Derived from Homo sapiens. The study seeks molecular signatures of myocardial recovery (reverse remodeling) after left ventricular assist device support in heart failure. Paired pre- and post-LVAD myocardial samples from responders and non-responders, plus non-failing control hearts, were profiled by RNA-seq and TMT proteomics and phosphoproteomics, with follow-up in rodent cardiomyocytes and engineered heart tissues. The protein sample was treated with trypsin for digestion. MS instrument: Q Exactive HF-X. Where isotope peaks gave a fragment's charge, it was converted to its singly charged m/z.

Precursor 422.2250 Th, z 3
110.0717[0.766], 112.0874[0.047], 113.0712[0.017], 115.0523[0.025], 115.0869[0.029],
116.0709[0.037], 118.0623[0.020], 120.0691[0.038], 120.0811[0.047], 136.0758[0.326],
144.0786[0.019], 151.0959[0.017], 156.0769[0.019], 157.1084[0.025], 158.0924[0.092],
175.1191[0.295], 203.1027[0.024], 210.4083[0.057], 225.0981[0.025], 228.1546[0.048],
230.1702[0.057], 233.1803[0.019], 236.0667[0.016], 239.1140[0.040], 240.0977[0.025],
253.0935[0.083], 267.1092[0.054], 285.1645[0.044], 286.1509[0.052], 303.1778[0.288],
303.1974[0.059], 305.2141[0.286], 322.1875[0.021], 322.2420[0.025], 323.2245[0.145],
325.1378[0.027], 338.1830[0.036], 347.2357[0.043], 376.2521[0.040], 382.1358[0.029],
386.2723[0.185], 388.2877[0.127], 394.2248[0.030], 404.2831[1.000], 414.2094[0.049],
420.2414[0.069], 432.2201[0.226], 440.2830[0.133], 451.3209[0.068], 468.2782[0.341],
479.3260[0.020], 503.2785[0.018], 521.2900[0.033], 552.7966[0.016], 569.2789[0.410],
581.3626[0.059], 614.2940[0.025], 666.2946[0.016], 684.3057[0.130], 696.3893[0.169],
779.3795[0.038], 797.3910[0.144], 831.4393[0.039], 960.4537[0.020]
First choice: [TMTpro]-YLDHEQR - 0.99
Mods: a TMTpro tag on the N-terminus; Elemental formula: C49[13C]7H86N14[15N]2O17; Calculated mass: 1263.6532 Da; Precursor mass error: -0.1 ppm; Share of listed intensity explained: 61%; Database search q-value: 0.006; Source protein: Serine/threonine-protein phosphatase 2A regulatory subunit B'' subunit alpha (PPP2R3A, Q06190); Protein's organism: Homo sapiens; Residues whose order the peaks leave open: none
Peak identities:
immonium H	110.0717
immonium R-NH3	112.0874
immonium Y	136.0758
y1-H2O	157.1084
y1-NH3	158.0924
y1	175.1191
int DH-CO	225.0981
int HE-CO	239.1140
int DH	253.0935
int HE	267.1092
y2-NH3	286.1509
y2	303.1778
whole tag	305.2141
int DHE	382.1358
y3-H2O	414.2094
y3	432.2201
a1	440.2830
b1	468.2782
y4	569.2789
b2	581.3626
y5-H2O	666.2946
y5	684.3057
b3	696.3893
y6-H2O	779.3795
y6	797.3910